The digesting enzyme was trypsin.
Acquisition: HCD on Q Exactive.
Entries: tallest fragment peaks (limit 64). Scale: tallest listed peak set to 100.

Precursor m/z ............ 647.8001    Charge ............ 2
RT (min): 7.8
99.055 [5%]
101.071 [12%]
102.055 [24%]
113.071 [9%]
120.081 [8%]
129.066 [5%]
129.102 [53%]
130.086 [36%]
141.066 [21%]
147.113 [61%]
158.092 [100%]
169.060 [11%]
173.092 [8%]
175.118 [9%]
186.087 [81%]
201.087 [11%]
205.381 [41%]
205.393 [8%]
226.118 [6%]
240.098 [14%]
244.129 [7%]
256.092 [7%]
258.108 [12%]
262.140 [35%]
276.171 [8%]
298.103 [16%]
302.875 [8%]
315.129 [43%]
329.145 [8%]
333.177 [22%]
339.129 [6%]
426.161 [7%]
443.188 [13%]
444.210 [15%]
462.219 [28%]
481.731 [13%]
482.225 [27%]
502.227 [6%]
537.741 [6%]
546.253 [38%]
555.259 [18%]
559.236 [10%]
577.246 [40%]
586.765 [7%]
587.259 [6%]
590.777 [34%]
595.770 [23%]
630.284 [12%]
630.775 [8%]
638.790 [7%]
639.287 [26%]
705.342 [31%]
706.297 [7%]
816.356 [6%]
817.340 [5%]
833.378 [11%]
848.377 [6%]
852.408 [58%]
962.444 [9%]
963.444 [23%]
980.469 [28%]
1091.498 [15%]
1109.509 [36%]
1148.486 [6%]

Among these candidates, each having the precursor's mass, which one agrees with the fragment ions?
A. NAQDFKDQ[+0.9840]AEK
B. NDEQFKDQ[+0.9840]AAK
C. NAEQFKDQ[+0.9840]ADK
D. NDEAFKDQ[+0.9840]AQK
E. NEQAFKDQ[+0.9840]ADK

C. Series b and y, matched ions: 6 for A, 3 for B, 16 for C, 3 for D and 11 for E.

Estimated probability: 0.99
Peak labels: 147.113 is y1 | 262.140 is y2 | 333.177 is y3 | 462.219 is y4 | 577.246 is y5 | 705.342 is y6 | 852.408 is y7 | 980.469 is y8 | 1109.509 is y9 | 555.259 is y9++ | 590.777 is y10++ | 186.087 is b2 | 315.129 is b3 | 443.188 is b4 | 833.378 is b7 | 1148.486 is b10 | 129.102 is y1-H2O | 130.086 is y1-NH3 | 244.129 is y2-H2O | 444.210 is y4-H2O | 559.236 is y5-H2O | 963.444 is y8-NH3 | 481.731 is y8-H2O++ | 482.225 is y8-NH3++ | 1091.498 is y9-H2O | 546.253 is y9-H2O++ | 169.060 is b2-NH3 | 298.103 is b3-NH3 | 426.161 is b4-NH3 | 816.356 is b7-NH3 | 158.092 is a2 | 638.790 is precursor-H2O++ | 639.287 is precursor-NH3++ | 173.092 is int. AE-CO | 201.087 is int. AE | 240.098 is int. EQ-H2O | 258.108 is int. EQ | 276.171 is int. FK | 329.145 is int. AEQ | 101.071 is imm Q | 102.055 is imm E | 120.081 is imm F